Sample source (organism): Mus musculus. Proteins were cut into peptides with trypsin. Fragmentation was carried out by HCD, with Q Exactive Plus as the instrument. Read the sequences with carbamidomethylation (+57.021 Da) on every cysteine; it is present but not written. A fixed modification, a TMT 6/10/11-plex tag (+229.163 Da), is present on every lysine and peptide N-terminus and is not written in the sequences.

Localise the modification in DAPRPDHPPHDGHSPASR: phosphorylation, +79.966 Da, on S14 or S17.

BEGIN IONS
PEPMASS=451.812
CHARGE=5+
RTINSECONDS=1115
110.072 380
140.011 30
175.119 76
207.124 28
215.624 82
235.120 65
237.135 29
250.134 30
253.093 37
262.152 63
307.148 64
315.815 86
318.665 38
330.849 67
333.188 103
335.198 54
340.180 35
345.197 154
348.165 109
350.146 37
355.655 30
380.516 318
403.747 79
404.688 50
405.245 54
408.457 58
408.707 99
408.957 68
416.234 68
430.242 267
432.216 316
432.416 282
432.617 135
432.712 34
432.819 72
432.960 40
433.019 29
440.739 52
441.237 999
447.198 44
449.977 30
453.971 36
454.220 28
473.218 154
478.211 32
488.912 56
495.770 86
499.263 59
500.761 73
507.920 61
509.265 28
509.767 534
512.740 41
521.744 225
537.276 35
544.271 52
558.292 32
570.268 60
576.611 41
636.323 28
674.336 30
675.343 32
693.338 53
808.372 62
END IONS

When tested against y4 2+ at 215.624, y3 at 333.188 and y4 at 430.242, the placement at S14 holds and the placement at S17 does not. The site is S14, and the peptide is written DAPRPDHPPHDGHS(ph)PASR.

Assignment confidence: 99%
Assigned peaks: 175.119 y1 | 262.152 y2 | 333.188 y3 | 430.242 y4 | 215.624 y4 2+ | 345.197 b1 | 416.234 b2 | 335.198 b4 2+ | 441.237 b6 2+ | 509.767 b7 2+ | 340.180 b7 3+ | 558.292 b8 2+ | 675.343 b10 2+ | 488.912 b11 3+ | 507.920 b12 3+ | 499.263 y5-H3PO4 | 250.134 y5-H3PO4 2+ | 636.323 y6-H3PO4 | 318.665 y6-H3PO4 2+ | 693.338 y7-H3PO4 | 808.372 y8-H3PO4 | 404.688 y8-H3PO4 2+ | 473.218 y9-H3PO4 2+ | 521.744 y10-H3PO4 2+ | 570.268 y11-H3PO4 2+ | 500.761 b7-H2O 2+ | 432.216 parent-H3PO4 5+ | 207.124 internal HP-CO | 235.120 internal HP | 253.093 internal DH | 350.146 internal PDH | 447.198 internal PDHP | 110.072 imm. H | 432.416 parent-H3PO4 5+ isotope | 432.617 parent-H3PO4 5+ 2nd isotope | 432.819 parent-H3PO4 5+ 3rd isotope